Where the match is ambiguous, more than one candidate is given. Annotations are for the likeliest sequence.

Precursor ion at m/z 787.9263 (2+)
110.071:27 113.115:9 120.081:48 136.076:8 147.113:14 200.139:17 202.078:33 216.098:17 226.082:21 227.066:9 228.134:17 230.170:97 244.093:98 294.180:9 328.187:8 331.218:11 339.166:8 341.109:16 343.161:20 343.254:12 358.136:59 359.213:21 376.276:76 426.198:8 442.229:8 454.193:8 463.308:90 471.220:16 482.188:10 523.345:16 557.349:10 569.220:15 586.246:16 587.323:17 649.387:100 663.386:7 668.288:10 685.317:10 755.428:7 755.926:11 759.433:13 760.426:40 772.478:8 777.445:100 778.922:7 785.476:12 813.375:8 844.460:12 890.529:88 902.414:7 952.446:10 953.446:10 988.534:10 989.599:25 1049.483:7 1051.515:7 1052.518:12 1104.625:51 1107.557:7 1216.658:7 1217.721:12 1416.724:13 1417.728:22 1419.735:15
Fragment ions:
y1: 376.276
y2: 463.308
y3: 649.387
y4: 777.445
y5: 890.529
y6: 989.599
y7: 1104.625
b2: 244.093
b3: 358.136
b4: 471.220
b5: 586.246
b6: 685.317
y4-H2O: 759.433
y4-NH3: 760.426
b2-H2O: 226.082
b2-NH3: 227.066
b3-NH3: 341.109
b4-NH3: 454.193
b5-NH3: 569.220
b6-NH3: 668.288
a2: 216.098
parent-H2O(2+): 778.922
internal-NI-CO: 200.139
internal-NI: 228.134
internal-IDV: 328.187
internal-NID: 343.161
internal-NIDV: 442.229
tag ion: 230.170
Peptide: NENIDVIQWSK[TMT6plex]
Assignment confidence: 0.90
PTMs: a TMT 6/10/11-plex tag on K11 | Error: +4.9 ppm | Backbone bonds with an ion: 9 of 10 | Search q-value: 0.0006 | Observed mass: 1573.838 Da | Residues the ladder does not order: N1-E2

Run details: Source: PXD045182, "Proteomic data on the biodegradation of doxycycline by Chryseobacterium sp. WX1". In terms of species, the sample is from Chryseobacterium sp. P567. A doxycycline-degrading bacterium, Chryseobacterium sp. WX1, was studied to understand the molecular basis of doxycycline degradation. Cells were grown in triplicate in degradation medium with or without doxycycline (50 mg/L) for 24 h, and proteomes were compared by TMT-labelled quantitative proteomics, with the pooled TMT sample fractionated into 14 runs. Sample details: strain: WX1; material: cells; time: 24 h; medium: doxycycline degradation medium. For digestion, trypsin was used. Which instrument and fragmentation? Orbitrap Exploris 480 and HCD.